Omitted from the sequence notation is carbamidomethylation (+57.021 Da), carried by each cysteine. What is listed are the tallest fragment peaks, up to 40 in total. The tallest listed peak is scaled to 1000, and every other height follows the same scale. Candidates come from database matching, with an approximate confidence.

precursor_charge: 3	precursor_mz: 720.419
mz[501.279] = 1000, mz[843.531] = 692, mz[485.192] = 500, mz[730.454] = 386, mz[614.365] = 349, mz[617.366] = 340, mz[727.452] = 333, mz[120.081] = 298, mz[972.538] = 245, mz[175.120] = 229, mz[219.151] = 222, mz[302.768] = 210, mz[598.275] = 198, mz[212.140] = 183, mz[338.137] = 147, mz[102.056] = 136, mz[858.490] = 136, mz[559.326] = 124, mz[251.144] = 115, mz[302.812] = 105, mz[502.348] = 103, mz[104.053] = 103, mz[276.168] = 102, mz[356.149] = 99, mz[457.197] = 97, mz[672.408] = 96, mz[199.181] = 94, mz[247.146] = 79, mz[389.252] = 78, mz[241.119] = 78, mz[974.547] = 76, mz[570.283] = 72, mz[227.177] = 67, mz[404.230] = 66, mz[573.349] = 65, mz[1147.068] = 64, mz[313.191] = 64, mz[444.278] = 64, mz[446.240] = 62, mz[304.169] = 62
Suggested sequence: VFGAAILLTSTLNMLIPSAAR
Match confidence: secure, 99%
Mods: none | Theoretical neutral mass: 2158.2184 Da
Assignments: {"y1": 175.120, "y4": 404.230, "y5": 501.279, "y5^2+": 251.144, "y6": 614.365, "y7": 727.452, "y8": 858.490, "y9": 972.538, "b2": 247.146, "b3": 304.169, "b5": 446.240, "b6": 559.326, "b7": 672.408, "a2": 219.151, "a3": 276.168, "internal-IL-28": 199.181, "internal-IL": 227.177, "internal-GAAI": 313.191, "immonium M": 104.053, "immonium F": 120.081}

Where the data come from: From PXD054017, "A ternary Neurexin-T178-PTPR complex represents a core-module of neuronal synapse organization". Species listed for the study: Mus musculus and Rattus norvegicus. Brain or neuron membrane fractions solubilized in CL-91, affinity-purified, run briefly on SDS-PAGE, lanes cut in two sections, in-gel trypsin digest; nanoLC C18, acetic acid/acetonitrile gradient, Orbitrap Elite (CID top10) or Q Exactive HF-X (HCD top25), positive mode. Proteolysis was carried out with trypsin. Fragmented by HCD.